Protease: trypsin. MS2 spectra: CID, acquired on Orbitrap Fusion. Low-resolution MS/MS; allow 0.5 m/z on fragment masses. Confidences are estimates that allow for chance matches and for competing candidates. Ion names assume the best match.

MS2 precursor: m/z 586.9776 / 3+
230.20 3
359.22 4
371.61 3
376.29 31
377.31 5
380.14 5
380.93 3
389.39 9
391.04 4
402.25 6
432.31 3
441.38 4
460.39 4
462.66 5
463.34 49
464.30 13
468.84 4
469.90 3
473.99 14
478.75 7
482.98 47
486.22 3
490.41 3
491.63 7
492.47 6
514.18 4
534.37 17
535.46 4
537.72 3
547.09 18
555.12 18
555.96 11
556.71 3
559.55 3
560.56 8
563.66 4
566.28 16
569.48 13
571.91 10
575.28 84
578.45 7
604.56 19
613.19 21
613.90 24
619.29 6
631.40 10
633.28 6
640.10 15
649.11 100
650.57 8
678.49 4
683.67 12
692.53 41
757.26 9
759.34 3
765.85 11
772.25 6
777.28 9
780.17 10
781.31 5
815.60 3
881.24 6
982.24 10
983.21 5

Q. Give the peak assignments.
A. 376.29 -> y1 +K(+229.16), 463.34 -> y2 +S, 534.37 -> y3 +A, 649.11 -> y4 +D, 777.28 -> y5 +Q, 389.39 -> y5 2+, 490.41 -> y7 2+ +TT, 563.66 -> y8 2+ +M(+15.99), 486.22 -> b2 +(+229.16)-QQ, 633.28 -> b3 +F, 780.17 -> b4 +M(+15.99), 881.24 -> b5 +T, 982.24 -> b6 +T, 491.63 -> b6 2+, 613.19 -> b8 2+ +QD, 692.53 -> b10 2+ +AS, 482.98 -> b6-H2O 2+, 377.31 -> y1 isotope, 464.30 -> y2 isotope, 535.46 -> y3 isotope, 781.31 -> b4 isotope, 983.21 -> b6 isotope

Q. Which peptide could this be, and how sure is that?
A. (+229.16)-QQFM(+15.99)TTQDASK(+229.16)
How sure: 0.99
Other contenders: none found

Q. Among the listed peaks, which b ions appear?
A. b2, b3, b4, b5, b6, b8 and b10.

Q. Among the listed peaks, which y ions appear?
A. y1, y2, y3, y4, y5, y7 and y8.

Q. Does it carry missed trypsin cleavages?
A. Count: 0.

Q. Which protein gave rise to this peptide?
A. Secretagogin (SCGN, O76038), residues 64 to 74.